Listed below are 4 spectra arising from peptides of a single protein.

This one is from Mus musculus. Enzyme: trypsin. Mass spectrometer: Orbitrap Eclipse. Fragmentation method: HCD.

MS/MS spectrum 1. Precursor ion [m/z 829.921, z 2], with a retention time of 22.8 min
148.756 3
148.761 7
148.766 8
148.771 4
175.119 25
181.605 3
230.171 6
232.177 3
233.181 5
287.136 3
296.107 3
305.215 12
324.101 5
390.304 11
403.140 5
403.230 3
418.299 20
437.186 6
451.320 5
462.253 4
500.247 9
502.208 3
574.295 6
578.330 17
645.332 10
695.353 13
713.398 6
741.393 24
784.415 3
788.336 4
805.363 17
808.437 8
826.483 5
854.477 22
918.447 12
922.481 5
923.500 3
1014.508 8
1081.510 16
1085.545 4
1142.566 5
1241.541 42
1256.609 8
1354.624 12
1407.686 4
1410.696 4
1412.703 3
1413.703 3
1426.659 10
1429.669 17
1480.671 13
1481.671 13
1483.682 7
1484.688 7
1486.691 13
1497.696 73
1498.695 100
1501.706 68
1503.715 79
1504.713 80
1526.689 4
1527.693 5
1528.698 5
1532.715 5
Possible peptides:
  [TMTpro]-LC[Carbamidomethyl]YIC[Carbamidomethyl]AGNVER	confident, 99%
What each peak is:
y1 175.119
y3 403.230
y5 574.295
y6 645.332
y7 805.363
y8 918.447
y9 1081.510
y10 1241.541
b1 418.299
b2 578.330
b3 741.393
b4 854.477
b5 1014.508
b6 1085.545
b7 1142.566
b8 1256.609
y2-NH3 287.136
y4-NH3 500.247
y7-NH3 788.336
a1 390.304
a3 713.398
a4 826.483
int C[Carbamidomethyl]AGN 403.140
int C[Carbamidomethyl]YI 437.186
intact tag 305.215

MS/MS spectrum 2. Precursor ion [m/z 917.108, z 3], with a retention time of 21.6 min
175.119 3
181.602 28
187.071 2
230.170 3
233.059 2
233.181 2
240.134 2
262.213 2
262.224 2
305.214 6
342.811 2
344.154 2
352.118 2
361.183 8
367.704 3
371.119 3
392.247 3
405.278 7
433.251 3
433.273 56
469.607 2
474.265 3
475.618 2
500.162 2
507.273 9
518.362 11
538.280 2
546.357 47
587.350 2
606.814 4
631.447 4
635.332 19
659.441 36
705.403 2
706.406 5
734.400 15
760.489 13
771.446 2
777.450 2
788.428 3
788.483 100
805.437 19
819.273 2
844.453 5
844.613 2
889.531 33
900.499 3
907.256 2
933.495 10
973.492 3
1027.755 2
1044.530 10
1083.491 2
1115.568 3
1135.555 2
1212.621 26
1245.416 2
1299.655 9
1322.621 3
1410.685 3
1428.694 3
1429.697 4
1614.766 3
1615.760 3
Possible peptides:
  [TMTpro]-SDQVAQSDGEESPAAEEQLLGER	confident, 99%
What each peak is:
y1 175.119
y3 361.183
y4 474.265
y5 587.350
y7 844.453
y8 973.492
y9 1044.530
y10 1115.568
y11 1212.621
y11²⁺ 606.814
y12 1299.655
y13 1428.694
y15 1614.766
b1 392.247
b2 507.273
b3 635.332
b4 734.400
b5 805.437
b6 933.495
b8 1135.555
y3-NH3 344.154
y13-H2O 1410.685
a4 706.406
int PAA 240.134
intact tag 305.214
y13 13C 1429.697
y15 13C 1615.760

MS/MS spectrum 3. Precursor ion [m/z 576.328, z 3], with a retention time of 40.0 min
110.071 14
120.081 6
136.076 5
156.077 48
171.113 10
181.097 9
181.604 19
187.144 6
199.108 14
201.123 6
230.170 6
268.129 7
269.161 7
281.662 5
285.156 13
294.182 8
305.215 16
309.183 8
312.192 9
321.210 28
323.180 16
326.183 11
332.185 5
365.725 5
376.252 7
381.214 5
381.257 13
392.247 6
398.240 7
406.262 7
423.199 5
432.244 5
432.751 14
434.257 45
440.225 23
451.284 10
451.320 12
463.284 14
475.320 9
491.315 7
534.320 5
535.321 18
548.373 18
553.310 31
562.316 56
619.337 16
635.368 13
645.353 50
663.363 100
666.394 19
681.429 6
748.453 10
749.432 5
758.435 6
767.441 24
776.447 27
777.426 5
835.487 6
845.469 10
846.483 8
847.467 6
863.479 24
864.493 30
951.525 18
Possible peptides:
  [TMTpro]-EQTLSPTIINGLH	confident, 99%
What each peak is:
y1 156.077
y2 269.161
y3 326.183
y4 440.225
y5 553.310
y6 666.394
y7 767.441
y8 864.493
y8²⁺ 432.751
y9 951.525
b1 434.257
b2 562.316
b3 663.363
b4 776.447
b5 863.479
y4-NH3 423.199
y7-H2O 749.432
y8-H2O 846.483
y8-NH3 847.467
b3-H2O 645.353
b4-H2O 758.435
b5-H2O 845.469
a1 406.262
a2 534.320
a3 635.368
a4 748.453
a5 835.487
int GL 171.113
int PT-H2O 181.097
int PT 199.108
int LS 201.123
int ING 285.156
int PTI-H2O 294.182
int PTI 312.192
int IING 398.240
imm. H 110.071
intact tag 305.215

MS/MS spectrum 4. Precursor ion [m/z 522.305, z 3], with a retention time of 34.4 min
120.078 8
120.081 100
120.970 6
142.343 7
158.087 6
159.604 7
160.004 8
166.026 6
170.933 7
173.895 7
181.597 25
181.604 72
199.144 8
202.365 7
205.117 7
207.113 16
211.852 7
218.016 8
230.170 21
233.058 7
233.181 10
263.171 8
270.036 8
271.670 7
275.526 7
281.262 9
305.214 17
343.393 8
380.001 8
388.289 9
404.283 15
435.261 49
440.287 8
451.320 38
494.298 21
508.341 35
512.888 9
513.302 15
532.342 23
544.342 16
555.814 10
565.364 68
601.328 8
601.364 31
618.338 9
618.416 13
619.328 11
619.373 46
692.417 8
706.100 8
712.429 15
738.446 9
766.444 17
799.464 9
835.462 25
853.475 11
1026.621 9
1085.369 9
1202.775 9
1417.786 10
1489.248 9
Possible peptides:
  [TMTpro]-VGASFSFGGK[TMTpro]	confident, 99%
What each peak is:
y1 451.320
y2 508.341
y3 565.364
y4 712.429
y5 799.464
b1 404.283
b3 532.342
b4 619.373
b5 766.444
b6 853.475
b4-H2O 601.364
b6-H2O 835.462
a5 738.446
imm. F 120.081
intact tag 305.214

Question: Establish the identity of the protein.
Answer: Protein transport protein Sec31A (Sec31a, Q3UPL0).

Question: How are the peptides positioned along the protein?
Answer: VGASFSFGGK (394-403), SDQVAQSDGEESPAAEEQLLGER (520-542), LCYICAGNVER (689-699), EQTLSPTIINGLH (1169-1181).

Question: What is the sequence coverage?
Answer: That is 57 of 1230 residues, so 5%.